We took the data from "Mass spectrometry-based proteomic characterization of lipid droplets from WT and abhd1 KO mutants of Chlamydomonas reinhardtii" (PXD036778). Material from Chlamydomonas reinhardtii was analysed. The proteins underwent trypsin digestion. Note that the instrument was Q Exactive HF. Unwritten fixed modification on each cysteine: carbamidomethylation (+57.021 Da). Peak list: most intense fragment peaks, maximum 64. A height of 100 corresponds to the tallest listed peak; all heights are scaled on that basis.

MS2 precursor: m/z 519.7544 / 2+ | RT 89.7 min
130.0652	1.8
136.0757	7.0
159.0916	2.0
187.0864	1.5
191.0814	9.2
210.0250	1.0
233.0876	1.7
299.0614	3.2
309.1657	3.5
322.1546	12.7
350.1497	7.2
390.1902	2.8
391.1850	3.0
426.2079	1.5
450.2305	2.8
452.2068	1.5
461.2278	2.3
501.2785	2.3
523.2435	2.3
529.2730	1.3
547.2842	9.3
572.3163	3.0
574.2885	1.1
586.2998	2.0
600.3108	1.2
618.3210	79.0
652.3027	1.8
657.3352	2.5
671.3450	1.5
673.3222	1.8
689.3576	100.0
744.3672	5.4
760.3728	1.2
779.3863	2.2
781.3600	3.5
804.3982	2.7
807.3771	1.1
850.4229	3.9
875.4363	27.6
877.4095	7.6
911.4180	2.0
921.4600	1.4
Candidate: no peptide assigned